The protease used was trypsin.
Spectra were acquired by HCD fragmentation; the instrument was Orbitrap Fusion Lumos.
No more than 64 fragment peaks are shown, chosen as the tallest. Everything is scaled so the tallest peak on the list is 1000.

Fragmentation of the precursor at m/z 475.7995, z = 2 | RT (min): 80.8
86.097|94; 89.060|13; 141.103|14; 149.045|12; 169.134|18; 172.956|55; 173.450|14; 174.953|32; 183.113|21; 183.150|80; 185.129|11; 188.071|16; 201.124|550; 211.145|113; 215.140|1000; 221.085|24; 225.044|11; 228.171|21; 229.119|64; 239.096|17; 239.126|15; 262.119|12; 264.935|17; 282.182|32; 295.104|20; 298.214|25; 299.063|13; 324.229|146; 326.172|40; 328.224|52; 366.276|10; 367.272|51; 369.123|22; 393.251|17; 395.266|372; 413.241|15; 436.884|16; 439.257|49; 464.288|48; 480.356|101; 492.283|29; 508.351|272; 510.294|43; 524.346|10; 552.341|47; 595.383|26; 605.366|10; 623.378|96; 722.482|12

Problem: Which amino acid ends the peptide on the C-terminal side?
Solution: V = valine.

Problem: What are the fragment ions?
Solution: 215.140 y2 +PV, 328.224 y3 +L, 722.482 y7, 229.119 b2 +DL, 326.172 b3 +P, 439.257 b4 +L, 552.341 b5 +L, 623.378 b6 +A, 605.366 b6-H2O, 201.124 a2, 524.346 a5, 595.383 a6, 183.150 LP-CO internal, 185.129 LA internal, 211.145 LP internal, 282.182 ALP internal, 298.214 LLA internal, 324.229 LPL internal, 395.266 PLLA internal, 508.351 PLLAL internal, 86.097 imm L/I

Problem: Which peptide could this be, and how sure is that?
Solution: DLPLLALPV
Confidence: confident, 99%
Close rivals: none in contention

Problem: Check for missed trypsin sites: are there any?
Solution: No missed sites.